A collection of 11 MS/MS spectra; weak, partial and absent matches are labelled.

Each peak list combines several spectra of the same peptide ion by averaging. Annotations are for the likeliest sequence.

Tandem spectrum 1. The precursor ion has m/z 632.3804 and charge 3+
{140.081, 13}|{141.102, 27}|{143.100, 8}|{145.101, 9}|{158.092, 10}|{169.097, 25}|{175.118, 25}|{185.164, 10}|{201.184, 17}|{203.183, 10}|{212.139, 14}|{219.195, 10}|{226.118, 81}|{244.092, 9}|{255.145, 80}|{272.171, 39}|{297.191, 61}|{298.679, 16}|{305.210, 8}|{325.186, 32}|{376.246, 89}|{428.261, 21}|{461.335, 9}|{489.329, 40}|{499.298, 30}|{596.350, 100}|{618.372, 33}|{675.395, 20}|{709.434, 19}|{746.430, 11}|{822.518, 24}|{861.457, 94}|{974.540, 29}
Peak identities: {"175.118": "y1", "272.171": "y2", "428.261": "y4", "499.298": "y5", "596.350": "y6", "298.679": "y6^2+", "709.434": "y7", "822.518": "y8", "376.246": "b1", "489.329": "b2", "618.372": "b3", "675.395": "b4", "746.430": "b5", "861.457": "b6", "974.540": "b7", "158.092": "y1-17", "255.145": "y2-17", "461.335": "a2", "141.102": "int. PA-28", "169.097": "int. PA", "226.118": "int. PAG", "244.092": "int. GAD", "325.186": "int. PAGV", "305.210": "whole tag"}
Peptide call: (itraq8)-ALEGADLVIIPAGVPR
Reliability: almost certain
Explained intensity: 85%

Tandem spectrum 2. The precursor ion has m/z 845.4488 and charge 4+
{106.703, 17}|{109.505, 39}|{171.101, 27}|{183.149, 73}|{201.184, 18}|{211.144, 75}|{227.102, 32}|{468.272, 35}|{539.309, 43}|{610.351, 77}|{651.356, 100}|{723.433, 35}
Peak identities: {"651.356": "y5", "468.272": "b1", "539.309": "b2", "610.351": "b3", "723.433": "b4", "183.149": "int. PI-28", "211.144": "int. PI", "227.102": "int. EP"}
Peptide call: (itraq8)-YAAISQDN(deam)GLVPIVEPEILLDGDHPIER
Reliability: about even
Alternative assignments: (itraq8)-YAAISQ(deam)DNGLVPIVEPEILLDGDHPIER (less likely)
The site of the modification is ambiguous.

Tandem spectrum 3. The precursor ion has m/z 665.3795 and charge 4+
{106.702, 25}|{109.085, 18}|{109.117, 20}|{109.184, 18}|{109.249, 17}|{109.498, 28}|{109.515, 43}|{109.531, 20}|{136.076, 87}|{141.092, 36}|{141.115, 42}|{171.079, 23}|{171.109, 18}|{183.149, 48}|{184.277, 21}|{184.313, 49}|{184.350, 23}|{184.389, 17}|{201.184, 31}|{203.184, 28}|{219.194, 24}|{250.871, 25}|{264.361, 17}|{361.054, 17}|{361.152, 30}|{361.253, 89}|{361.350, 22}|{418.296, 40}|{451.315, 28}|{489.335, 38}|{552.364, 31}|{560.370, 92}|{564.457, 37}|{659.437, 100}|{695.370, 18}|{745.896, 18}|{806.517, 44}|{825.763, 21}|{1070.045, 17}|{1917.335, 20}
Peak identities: {"451.315": "y1", "552.364": "y2", "418.296": "b1", "489.335": "b2", "560.370": "b3", "659.437": "b4", "136.076": "immonium Y"}
Peptide call: (itraq8)-IAAVFVEPIQGEGGIYSATK(itraq8)
Reliability: highly likely
Explained intensity: 31%

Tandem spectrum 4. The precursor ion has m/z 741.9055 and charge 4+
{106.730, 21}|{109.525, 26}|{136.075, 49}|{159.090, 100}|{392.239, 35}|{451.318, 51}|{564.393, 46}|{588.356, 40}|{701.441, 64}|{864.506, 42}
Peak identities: {"451.318": "y1", "564.393": "y2", "392.239": "b1", "588.356": "b3", "701.441": "b4", "864.506": "b5", "136.075": "immonium Y", "159.090": "immonium W"}
Peptide call: (itraq8)-SPVLYWLSGLTC(cam)TDENFIIK(itraq8)
Reliability: highly likely
Explained intensity: 90%

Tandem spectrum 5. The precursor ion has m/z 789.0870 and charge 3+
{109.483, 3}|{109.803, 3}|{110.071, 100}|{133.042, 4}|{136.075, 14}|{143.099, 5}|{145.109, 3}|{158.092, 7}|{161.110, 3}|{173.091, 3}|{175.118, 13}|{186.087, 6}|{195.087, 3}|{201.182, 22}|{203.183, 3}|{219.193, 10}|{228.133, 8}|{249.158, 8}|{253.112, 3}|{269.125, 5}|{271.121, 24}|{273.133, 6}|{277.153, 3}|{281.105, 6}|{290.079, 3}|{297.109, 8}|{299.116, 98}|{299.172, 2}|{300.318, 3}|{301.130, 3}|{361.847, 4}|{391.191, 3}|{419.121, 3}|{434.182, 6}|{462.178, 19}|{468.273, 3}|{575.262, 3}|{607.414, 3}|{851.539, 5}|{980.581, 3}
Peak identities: {"175.118": "y1", "607.414": "y2", "851.539": "y4", "980.581": "y5", "468.273": "b1", "158.092": "y1-17", "133.042": "immonium C(cam)", "136.075": "immonium Y"}
Peptide call: (itraq8)-YLNATAGTC(cam)EEMIK(itraq8)R
Reliability: highly likely
Explained intensity: 12%

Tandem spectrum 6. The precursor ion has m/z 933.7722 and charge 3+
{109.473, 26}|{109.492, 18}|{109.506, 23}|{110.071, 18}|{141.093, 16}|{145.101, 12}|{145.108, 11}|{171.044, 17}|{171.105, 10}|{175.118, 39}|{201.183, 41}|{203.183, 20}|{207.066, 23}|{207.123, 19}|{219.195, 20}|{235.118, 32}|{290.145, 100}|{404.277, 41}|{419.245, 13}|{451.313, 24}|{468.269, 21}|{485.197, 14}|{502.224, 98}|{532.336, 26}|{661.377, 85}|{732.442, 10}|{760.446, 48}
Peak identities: {"175.118": "y1", "290.145": "y2", "502.224": "y4", "404.277": "b1", "532.336": "b2", "661.377": "b3", "760.446": "b4", "485.197": "y4-17", "732.442": "a4", "207.123": "int. PH-28", "235.118": "int. PH", "110.071": "immonium H"}
Peptide call: (itraq8)-VQEVPHEGPMC(cam)DLLWSDPDDR
Reliability: highly likely
Explained intensity: 64%

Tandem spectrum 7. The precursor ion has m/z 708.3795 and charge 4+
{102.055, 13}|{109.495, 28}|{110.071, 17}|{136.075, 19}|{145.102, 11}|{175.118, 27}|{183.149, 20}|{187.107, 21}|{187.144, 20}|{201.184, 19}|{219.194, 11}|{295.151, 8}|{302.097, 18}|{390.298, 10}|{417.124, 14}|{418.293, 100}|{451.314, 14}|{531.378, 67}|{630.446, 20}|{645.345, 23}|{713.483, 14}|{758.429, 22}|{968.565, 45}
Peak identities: {"175.118": "y1", "645.345": "y5", "758.429": "y6", "968.565": "y8", "418.293": "b1", "531.378": "b2", "630.446": "b3", "295.151": "y2-17", "713.483": "b4-18", "390.298": "a1", "302.097": "int. DGE", "417.124": "int. DGED", "102.055": "immonium E", "110.071": "immonium H", "136.075": "immonium Y"}
Peptide call: (itraq8)-LIVTLDGEDVVDC(cam)EPILGYLHR
Reliability: highly likely
Explained intensity: 74%

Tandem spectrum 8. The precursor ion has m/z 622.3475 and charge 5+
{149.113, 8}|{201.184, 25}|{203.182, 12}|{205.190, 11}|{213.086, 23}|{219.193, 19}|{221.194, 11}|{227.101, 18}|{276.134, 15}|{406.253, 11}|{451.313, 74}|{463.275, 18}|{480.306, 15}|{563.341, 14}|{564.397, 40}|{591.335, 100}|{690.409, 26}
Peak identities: {"451.313": "y1", "564.397": "y2", "406.253": "b1", "463.275": "b2", "591.335": "b3", "690.409": "b4", "563.341": "a3", "213.086": "int. PD", "227.101": "int. PE", "276.134": "int. FQ"}
Peptide call: (itraq8)-TGQVPDPTSTDNPEFQIVLSIIK(itraq8)
Reliability: highly likely
Explained intensity: 77%

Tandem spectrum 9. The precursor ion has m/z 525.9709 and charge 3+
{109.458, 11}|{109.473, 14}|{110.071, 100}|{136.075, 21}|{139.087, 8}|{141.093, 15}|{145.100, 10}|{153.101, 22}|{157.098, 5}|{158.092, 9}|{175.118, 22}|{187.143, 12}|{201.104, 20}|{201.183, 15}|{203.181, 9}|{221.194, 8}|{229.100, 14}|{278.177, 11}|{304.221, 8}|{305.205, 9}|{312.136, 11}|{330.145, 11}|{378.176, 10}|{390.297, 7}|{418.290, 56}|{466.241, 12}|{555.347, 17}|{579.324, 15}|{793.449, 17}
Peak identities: {"175.118": "y1", "466.241": "y4", "579.324": "y5", "793.449": "y7", "418.290": "b1", "555.347": "b2", "278.177": "b2^2+", "158.092": "y1-17", "378.176": "y3-17", "390.297": "a1", "201.104": "int. PM-28", "229.100": "int. PM", "312.136": "int. PMT-18", "330.145": "int. PMT", "110.071": "immonium H", "136.075": "immonium Y", "305.205": "whole tag"}
Peptide call: (itraq8)-IHPMTIIAGYR
Reliability: almost certain
Explained intensity: 73%

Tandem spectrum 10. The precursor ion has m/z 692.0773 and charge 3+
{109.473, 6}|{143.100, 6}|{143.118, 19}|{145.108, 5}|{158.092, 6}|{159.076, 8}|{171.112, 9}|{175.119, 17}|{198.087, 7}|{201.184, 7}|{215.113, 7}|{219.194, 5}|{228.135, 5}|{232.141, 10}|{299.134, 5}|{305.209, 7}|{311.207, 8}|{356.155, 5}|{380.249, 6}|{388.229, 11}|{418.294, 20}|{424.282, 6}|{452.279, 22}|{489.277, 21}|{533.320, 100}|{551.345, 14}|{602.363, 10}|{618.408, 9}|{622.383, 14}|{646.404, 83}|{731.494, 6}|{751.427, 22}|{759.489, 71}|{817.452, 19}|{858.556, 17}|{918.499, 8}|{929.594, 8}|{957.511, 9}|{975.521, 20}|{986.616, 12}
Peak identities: {"175.119": "y1", "232.141": "y2", "388.229": "y4", "489.277": "y5", "602.363": "y6", "817.452": "y9", "918.499": "y10", "975.521": "y11", "418.294": "b1", "533.320": "b2", "646.404": "b3", "759.489": "b4", "858.556": "b5", "929.594": "b6", "986.616": "b7", "158.092": "y1-17", "215.113": "y2-17", "957.511": "y11-18", "618.408": "a3", "731.494": "a4", "143.118": "int. VA-28", "159.076": "int. GT", "171.112": "int. VA", "228.135": "int. VAG", "305.209": "whole tag"}
Peptide call: (itraq8)-IDILVAGIGTGGTITGVGR
Reliability: almost certain
Explained intensity: 79%

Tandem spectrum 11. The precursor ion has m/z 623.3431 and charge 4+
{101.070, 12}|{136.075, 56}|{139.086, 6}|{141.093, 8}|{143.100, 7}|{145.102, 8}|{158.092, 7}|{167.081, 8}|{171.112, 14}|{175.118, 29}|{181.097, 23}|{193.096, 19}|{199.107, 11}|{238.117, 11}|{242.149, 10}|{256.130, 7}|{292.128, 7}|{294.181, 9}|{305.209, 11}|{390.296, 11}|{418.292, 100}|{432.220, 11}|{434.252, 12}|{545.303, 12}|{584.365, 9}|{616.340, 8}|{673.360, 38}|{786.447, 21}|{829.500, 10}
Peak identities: {"175.118": "y1", "432.220": "y3", "545.303": "y4", "616.340": "y5", "673.360": "y6", "786.447": "y7", "418.292": "b1", "829.500": "b6", "158.092": "y1-17", "584.365": "b3-18", "390.296": "a1", "171.112": "int. AV", "181.097": "int. PT-18", "199.107": "int. PT", "238.117": "int. PSA-18", "242.149": "int. LQ", "256.130": "int. PSA", "292.128": "int. YQ", "101.070": "immonium Q", "136.075": "immonium Y", "305.209": "whole tag"}
Peptide call: (itraq8)-IPSAVGYQPTLASDLGALQER
Reliability: highly likely
Explained intensity: 85%

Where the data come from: The analysed material came from Arabidopsis thaliana. Fragmentation: HCD.